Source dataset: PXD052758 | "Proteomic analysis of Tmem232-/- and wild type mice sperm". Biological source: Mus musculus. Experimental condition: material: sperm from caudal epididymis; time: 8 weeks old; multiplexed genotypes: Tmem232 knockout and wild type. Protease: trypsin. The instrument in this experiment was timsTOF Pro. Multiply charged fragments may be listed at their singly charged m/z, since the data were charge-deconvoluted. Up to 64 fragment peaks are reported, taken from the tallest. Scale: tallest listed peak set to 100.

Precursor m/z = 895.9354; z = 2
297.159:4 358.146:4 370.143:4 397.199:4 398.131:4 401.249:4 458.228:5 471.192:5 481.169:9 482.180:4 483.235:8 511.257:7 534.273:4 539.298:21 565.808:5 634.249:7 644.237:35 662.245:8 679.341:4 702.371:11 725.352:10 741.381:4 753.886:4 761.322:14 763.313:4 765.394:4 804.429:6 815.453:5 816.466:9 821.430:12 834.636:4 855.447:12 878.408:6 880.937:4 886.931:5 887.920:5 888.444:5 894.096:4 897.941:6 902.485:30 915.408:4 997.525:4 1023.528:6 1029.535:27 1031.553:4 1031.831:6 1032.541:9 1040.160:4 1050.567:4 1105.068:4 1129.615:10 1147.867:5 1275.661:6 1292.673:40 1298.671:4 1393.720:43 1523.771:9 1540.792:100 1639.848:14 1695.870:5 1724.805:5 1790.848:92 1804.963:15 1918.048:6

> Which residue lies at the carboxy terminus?
R (arginine).

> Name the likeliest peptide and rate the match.
C(triox)VFTYVQSLYNHLR, 90%

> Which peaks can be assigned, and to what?
a3 at 370.143, b3 at 398.131, b4-H2O at 481.169, internal VFTY at 511.257, y4 at 539.298, b5-H2O at 644.237, b5 at 662.245, y5 at 702.371, b6 at 761.322, y6 at 815.453, precursor-H2O(2+) at 886.931, y7 at 902.485, y9 at 1129.615, y10-NH3 at 1275.661, y10 at 1292.673, y11 at 1393.720, y12-NH3 at 1523.771, y12 at 1540.792, y13 at 1639.848, precursor at 1790.848